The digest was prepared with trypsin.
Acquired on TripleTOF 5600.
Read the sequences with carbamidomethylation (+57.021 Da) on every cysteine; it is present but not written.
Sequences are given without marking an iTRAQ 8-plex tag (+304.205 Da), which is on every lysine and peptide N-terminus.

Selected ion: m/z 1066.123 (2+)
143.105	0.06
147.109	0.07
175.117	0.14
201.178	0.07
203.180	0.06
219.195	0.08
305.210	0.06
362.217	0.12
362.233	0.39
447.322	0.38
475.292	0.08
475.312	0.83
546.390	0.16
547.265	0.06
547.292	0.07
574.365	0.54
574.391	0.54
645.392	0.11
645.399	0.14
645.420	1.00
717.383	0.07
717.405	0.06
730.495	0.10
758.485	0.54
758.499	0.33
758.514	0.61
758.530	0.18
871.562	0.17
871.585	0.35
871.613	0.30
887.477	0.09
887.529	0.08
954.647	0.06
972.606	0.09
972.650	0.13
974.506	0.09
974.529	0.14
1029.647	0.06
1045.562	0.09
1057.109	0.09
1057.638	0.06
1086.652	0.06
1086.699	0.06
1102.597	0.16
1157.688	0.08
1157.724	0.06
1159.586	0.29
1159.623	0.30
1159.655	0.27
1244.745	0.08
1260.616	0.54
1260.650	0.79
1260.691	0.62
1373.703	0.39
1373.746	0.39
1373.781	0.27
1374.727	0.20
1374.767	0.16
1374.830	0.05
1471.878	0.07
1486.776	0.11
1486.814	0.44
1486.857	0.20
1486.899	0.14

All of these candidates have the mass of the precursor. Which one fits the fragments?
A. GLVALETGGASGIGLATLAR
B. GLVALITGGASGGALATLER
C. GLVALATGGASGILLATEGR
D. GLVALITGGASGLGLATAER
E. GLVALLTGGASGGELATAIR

D, namely GLVALITGGASGLGLATAER.

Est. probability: 99%
What each peak is: 175.117 is y1; 547.292 is y5; 717.383 is y7; 887.477 is y9; 974.529 is y10; 1045.562 is y11; 1102.597 is y12; 1159.623 is y13; 1260.650 is y14; 1373.746 is y15; 1486.814 is y16; 362.233 is b1; 475.312 is b2; 574.391 is b3; 645.420 is b4; 758.514 is b5; 871.585 is b6; 972.650 is b7; 1029.647 is b8; 1086.699 is b9; 1157.724 is b10; 1244.745 is b11; 1471.878 is b14; 954.647 is b7-H2O; 447.322 is a2; 546.390 is a3; 1057.109 is parent-H2O(2+); 305.210 is tag ion